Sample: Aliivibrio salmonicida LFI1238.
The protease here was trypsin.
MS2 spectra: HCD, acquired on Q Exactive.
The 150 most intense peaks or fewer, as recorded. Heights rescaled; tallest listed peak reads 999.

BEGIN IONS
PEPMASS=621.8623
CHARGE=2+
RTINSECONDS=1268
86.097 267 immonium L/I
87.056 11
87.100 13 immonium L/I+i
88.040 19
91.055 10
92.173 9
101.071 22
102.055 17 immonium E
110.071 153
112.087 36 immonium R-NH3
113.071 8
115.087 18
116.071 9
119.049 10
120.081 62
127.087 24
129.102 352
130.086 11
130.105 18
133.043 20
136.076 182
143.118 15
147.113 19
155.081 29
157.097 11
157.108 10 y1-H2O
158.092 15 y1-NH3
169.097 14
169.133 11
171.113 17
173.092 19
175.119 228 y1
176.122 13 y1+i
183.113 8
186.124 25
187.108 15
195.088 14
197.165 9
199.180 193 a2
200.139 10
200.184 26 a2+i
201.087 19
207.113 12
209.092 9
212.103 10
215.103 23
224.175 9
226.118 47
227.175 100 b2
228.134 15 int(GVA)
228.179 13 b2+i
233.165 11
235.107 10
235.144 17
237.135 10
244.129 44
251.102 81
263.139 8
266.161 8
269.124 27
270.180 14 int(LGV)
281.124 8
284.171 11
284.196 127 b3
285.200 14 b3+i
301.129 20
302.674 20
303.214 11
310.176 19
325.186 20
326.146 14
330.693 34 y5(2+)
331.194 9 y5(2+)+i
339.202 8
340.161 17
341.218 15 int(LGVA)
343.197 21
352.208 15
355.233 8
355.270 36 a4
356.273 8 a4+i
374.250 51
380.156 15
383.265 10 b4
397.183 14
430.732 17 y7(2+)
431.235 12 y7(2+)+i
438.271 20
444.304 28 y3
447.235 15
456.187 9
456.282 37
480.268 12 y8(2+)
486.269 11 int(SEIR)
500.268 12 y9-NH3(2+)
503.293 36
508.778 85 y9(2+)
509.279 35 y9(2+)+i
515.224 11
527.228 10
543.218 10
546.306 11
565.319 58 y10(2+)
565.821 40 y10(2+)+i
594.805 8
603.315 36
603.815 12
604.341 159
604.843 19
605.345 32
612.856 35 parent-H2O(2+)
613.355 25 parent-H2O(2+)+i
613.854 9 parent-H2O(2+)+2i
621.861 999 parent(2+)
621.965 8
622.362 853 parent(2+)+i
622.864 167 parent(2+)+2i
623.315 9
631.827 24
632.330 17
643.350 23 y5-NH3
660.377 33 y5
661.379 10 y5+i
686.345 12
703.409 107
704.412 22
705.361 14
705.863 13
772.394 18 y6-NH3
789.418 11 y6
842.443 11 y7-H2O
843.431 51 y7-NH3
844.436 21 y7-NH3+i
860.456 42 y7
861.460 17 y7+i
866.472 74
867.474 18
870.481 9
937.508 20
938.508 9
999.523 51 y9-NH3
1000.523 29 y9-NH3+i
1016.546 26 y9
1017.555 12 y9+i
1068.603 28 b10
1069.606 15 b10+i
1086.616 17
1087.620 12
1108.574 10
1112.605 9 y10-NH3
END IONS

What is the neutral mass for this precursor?
It comes to 1241.710 Da, via (m/z − 1.00728) × 2.

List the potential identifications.
  LLGVAESEIRR (99%)

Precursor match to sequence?
The calculated m/z is 621.8619, so the error is +0.7 ppm.

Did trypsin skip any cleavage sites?
1, C-terminal to R10.

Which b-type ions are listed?
b2, b3, b4 and b10.